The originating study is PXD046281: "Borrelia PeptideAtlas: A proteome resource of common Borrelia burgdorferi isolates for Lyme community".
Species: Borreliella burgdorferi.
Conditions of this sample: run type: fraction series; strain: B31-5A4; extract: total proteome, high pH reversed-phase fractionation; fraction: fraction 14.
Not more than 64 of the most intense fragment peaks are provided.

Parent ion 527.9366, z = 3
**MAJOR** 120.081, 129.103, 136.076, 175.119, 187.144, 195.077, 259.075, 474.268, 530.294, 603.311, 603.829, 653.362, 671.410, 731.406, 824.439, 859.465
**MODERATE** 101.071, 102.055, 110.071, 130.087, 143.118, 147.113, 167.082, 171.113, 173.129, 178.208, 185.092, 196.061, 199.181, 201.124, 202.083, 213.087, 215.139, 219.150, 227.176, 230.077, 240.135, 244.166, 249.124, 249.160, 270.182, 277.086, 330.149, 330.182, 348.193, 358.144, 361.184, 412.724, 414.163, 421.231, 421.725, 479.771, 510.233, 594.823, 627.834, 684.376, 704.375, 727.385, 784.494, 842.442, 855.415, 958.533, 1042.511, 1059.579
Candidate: EM[Oxidation]VFTVQKELADR
Assignment confidence: 99%
Elemental formula: C68H112N18O23S
Intensity explained: 50%
Precursor neutral mass: 1580.788 Da
Residues the ladder does not order: E1-M2, A11-D12
Fragment ions:
101.07	imm(Q)
102.06	a1
120.08	imm(F)
173.13	internal-TV-CO
175.12	y1
201.12	internal-TV
213.09	b2-CH4SO
249.12	internal-FT
259.08	b2-H2O
277.09	b2
330.18	internal-VFT-H2O
348.19	internal-VFT
358.14	b3-H2O
361.18	y3
421.23	y7-H2O++
421.73	y7-NH3++
474.27	y4
479.77	y8++
530.29	y9++
594.82	y10-H2O++
603.31	y5
603.83	y10++
653.36	y11++
731.41	y6
842.44	y7-NH3
859.47	y7
958.53	y8
1059.58	y9